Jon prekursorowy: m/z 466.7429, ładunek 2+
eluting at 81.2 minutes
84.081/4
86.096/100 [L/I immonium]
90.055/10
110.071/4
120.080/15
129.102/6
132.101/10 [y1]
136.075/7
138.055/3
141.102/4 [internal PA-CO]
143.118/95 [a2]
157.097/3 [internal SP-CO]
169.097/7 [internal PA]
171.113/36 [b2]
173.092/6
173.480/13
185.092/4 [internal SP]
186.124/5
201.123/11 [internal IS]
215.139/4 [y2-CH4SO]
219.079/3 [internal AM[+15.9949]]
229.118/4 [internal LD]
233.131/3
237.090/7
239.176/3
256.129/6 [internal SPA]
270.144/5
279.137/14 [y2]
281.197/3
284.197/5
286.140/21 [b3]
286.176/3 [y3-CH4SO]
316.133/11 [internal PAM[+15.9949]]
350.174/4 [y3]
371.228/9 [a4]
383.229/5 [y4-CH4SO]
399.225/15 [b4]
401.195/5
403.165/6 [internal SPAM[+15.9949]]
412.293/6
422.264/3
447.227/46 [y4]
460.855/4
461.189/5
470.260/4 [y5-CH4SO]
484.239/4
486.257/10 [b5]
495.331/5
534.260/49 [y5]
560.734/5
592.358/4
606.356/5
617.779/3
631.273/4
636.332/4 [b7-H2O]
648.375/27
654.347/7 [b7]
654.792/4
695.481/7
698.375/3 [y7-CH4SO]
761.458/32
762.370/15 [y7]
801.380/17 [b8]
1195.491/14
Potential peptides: {"GLDISPAM[+15.9949]L": 0.99}
Mods: oxidation on M8
Calculated mass: 931.4685 Da
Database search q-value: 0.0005
Protein match: 18S rRNA (guanine-N(7))-methyltransferase (BUD23, O43709)
Precursor neutral mass: 931.471 Da
Stretches of unproven order: G1-L2
Another precursor seems to contribute: GLLGKILM[+15.9949]A [z=2] - y1 90.055, y2 237.090, b3 284.197, y6 648.375, b7 695.481, y7 761.458

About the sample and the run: Sample: Homo sapiens. Sample conditions: run type: fraction series; strain: SK-N-MC expressing HLA-A*02:01; material: cells; health: Ewing sarcoma; treatment: untreated; extract: HLA class I peptides (bb7.2 immunoprecipitation); fraction: 8. No protease step here; the peptides were measured undigested. Data were collected on Orbitrap Fusion.